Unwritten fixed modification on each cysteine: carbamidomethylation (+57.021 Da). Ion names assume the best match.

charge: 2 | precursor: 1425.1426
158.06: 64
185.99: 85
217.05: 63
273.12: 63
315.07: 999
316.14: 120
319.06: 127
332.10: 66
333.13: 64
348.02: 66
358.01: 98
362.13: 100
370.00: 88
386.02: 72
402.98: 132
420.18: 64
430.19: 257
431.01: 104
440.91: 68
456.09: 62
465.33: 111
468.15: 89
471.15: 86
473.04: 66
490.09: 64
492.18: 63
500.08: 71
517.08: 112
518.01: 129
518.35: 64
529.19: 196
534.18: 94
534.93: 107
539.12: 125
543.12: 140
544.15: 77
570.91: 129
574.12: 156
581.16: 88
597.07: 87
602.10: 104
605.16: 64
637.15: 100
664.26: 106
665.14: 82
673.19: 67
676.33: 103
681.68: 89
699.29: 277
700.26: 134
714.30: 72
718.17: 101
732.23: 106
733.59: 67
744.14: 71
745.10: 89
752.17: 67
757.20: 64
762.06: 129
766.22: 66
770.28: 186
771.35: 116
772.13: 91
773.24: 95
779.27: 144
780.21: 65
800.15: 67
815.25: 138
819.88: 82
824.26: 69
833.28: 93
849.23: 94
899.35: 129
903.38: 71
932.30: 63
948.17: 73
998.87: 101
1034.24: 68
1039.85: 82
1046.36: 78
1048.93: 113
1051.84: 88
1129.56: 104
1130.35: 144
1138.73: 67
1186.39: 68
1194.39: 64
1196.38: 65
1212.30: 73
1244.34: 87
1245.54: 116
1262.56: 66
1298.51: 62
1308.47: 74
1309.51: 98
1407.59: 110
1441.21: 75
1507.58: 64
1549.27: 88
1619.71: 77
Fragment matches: 315.07: y3 +PAK, 430.19: y4 +D, 529.19: y5 +V, 699.29: y7 +GI, 770.28: y8 +A, 899.35: y9 +E, 1046.36: y10 +F, 1308.47: y12 +DM(+15.99), 1407.59: y13 +V, 1186.39: y22++, 517.08: b5-H2O, 518.01: b5-NH3, 664.26: b6-H2O, 779.27: b7-NH3, 849.23: b8-H2O, 1034.24: b10-H2O, 431.01: y4 isotope, 700.26: y7 isotope, 771.35: y8 isotope, 780.21: b7-NH3 isotope
Suggested sequence: DFNTGFNAANNEFVDM(+15.99)FEAGIVDPAK, probability 0.90
Mods: oxidation on M16
Chemical formula: C126H181N31O43S
Monoisotopic mass: 2848.2650 Da
Precursor error: +2.0 ppm
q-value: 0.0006
Source protein: Chaperonin GroEL 2 (groEL2, Q10WQ4)
Species: Trichodesmium erythraeum
Neutral mass: 2848.271 Da
Residues whose order the peaks leave open: D1-T4, G5-F13, D15-M16, G20-I21, P24-K26

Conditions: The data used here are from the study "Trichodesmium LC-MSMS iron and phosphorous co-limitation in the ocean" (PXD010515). organism=Trichodesmium erythraeum IMS101. The sample: strain: IMS101. The digesting enzyme was trypsin. The experiment used Orbitrap Fusion as its mass spectrometer. Fragments were measured at unit resolution, so match them within 0.5 m/z.